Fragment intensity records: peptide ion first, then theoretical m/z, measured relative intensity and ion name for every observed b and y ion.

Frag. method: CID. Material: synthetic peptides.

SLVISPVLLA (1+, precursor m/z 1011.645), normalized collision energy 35
* m/z: 500.308 ab: 2.0 ion: b5
* m/z: 512.344 ab: 21.0 ion: y5
* m/z: 597.361 ab: 3.0 ion: b6
* m/z: 599.376 ab: 13.0 ion: y6
* m/z: 696.429 ab: 19.0 ion: b7
* m/z: 712.460 ab: 5.0 ion: y7
* m/z: 809.513 ab: 73.0 ion: b8
* m/z: 811.529 ab: 3.0 ion: y8
* m/z: 922.597 ab: 100.0 ion: b9

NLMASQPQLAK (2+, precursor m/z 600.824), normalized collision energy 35
* m/z: 218.150 ab: 10.0 ion: y2
* m/z: 228.134 ab: 28.0 ion: b2
* m/z: 331.234 ab: 12.0 ion: y3
* m/z: 342.706 ab: 7.0 ion: y6++
* m/z: 359.175 ab: 50.0 ion: b3
* m/z: 386.222 ab: 2.0 ion: y7++
* m/z: 430.212 ab: 35.0 ion: b4
* m/z: 459.293 ab: 6.0 ion: y4
* m/z: 487.260 ab: 18.0 ion: y9++
* m/z: 517.244 ab: 13.0 ion: b5
* m/z: 543.802 ab: 8.0 ion: y10++
* m/z: 556.345 ab: 100.0 ion: y5
* m/z: 645.302 ab: 42.0 ion: b6
* m/z: 684.404 ab: 22.0 ion: y6
* m/z: 742.355 ab: 3.0 ion: b7
* m/z: 771.436 ab: 77.0 ion: y7
* m/z: 842.473 ab: 99.0 ion: y8
* m/z: 870.414 ab: 11.0 ion: b8
* m/z: 973.514 ab: 87.0 ion: y9
* m/z: 983.498 ab: 18.0 ion: b9
* m/z: 1054.535 ab: 20.0 ion: b10

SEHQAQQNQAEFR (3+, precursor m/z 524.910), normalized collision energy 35
* m/z: 175.119 ab: 10.0 ion: y1
* m/z: 217.082 ab: 4.0 ion: b2
* m/z: 226.119 ab: 5.0 ion: y3++
* m/z: 261.637 ab: 1.0 ion: y4++
* m/z: 277.122 ab: 1.0 ion: b5++
* m/z: 322.187 ab: 100.0 ion: y2
* m/z: 325.666 ab: 5.0 ion: y5++
* m/z: 341.151 ab: 19.0 ion: b6++
* m/z: 354.141 ab: 12.0 ion: b3
* m/z: 382.688 ab: 14.0 ion: y6++
* m/z: 405.180 ab: 37.0 ion: b7++
* m/z: 446.717 ab: 21.0 ion: y7++
* m/z: 451.230 ab: 81.0 ion: y3
* m/z: 462.202 ab: 40.0 ion: b8++
* m/z: 482.199 ab: 20.0 ion: b4
* m/z: 510.746 ab: 17.0 ion: y8++
* m/z: 546.265 ab: 6.0 ion: y9++
* m/z: 553.237 ab: 62.0 ion: b5
* m/z: 561.750 ab: 28.0 ion: b10++
* m/z: 610.294 ab: 6.0 ion: y10++
* m/z: 626.271 ab: 17.0 ion: b11++
* m/z: 650.326 ab: 52.0 ion: y5
* m/z: 678.824 ab: 5.0 ion: y11++
* m/z: 681.295 ab: 48.0 ion: b6
* m/z: 699.805 ab: 4.0 ion: b12++
* m/z: 764.369 ab: 38.0 ion: y6
* m/z: 809.354 ab: 24.0 ion: b7
* m/z: 892.427 ab: 8.0 ion: y7
* m/z: 923.397 ab: 7.0 ion: b8